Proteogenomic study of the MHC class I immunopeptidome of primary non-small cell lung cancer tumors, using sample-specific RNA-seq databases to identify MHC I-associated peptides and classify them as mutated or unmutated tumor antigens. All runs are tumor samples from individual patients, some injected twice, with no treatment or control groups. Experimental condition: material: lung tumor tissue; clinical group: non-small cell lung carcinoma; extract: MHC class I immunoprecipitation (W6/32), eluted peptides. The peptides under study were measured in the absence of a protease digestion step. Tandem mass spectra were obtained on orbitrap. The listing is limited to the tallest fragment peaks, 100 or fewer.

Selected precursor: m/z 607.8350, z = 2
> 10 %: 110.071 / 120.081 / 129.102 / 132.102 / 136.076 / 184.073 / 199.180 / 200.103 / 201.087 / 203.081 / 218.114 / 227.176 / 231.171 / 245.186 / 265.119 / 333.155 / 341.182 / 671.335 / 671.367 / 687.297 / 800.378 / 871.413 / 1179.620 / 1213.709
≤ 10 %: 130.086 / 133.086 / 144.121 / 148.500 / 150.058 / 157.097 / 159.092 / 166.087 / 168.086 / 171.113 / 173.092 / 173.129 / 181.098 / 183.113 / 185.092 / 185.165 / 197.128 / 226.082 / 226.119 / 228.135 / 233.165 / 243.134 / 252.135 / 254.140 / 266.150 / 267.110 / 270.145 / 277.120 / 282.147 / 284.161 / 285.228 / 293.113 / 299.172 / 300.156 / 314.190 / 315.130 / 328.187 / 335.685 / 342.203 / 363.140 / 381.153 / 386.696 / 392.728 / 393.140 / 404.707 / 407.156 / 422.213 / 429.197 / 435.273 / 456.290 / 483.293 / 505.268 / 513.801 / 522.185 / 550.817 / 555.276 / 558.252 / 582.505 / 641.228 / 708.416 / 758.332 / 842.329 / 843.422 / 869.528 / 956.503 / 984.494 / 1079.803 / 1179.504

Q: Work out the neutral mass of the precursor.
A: 1213.655 Da, found by subtracting 1.00728 from the m/z and multiplying the difference by 2.

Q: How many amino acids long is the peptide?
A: Length: 11 residues.

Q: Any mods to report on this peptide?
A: Nope.

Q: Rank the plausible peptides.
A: AENKDEIALVL, almost certain

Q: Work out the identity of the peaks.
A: y_1 = 132.10; y_2 = 231.17; b_2 = 201.09; b_3 = 315.13; b_5 = 558.25; b_6 = 687.30; b_7 = 800.38; b_8 = 871.41; b_9 = 984.49; a_2 = 173.09; a_8 = 843.42; a_9 = 956.50

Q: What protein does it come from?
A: X-ray repair cross-complementing protein 5 (XRCC5, P13010), residues 48 to 58.

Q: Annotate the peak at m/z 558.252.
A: Ion: b_5. m/z: 558.252. Corresponds to the first 5 residues (AENKD), charge 1+.

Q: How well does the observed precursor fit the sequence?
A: The error is 0.0 ppm relative to the theoretical m/z of 607.8350.